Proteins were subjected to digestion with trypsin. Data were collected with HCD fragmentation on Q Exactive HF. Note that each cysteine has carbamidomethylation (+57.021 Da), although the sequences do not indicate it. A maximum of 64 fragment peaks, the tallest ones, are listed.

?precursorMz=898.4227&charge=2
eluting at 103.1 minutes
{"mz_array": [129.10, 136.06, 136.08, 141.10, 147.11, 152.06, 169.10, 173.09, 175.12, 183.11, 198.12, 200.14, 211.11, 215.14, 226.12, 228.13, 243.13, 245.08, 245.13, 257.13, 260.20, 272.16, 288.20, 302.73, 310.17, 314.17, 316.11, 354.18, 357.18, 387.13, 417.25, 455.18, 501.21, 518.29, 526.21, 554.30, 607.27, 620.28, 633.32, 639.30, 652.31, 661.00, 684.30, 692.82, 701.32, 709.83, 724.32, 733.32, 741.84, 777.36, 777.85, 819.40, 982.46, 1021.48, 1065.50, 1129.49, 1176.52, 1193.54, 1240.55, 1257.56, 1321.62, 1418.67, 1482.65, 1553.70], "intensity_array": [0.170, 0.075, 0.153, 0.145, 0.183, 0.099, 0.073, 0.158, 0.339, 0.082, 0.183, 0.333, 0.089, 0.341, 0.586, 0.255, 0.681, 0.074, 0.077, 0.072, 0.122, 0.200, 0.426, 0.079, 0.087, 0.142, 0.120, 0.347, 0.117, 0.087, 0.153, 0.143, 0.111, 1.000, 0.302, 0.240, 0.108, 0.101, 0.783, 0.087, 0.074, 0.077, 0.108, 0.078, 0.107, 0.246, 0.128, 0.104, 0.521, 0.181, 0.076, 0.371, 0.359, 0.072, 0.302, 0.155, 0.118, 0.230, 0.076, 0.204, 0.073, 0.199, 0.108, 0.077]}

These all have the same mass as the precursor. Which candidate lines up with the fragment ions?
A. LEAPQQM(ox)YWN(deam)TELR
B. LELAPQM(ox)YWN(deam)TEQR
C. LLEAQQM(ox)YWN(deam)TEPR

Answer: A

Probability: 99%
Fragment annotation: 175.12 y1, 288.20 y2, 417.25 y3, 518.29 y4, 633.32 y5, 819.40 y6, 982.46 y7, 1129.49 y8, 1257.56 y9, 741.84 y11 2+, 1553.70 y12, 777.36 y12 2+, 243.13 b2, 314.17 b3, 1065.50 y8-CH4SO, 1240.55 y9-NH3, 620.28 y9-H2O 2+, 1321.62 y10-CH4SO, 684.30 y10-H2O 2+, 1418.67 y11-CH4SO, 709.83 y11-CH4SO 2+, 733.32 y11-NH3 2+, 215.14 a2, 141.10 internal-AP-CO, 169.10 internal-AP, 198.12 internal-PQ-CO, 226.12 internal-PQ, 257.13 internal-QQ, 354.18 internal-PQQ, 501.21 internal-PQQM(ox), 136.08 immonium Y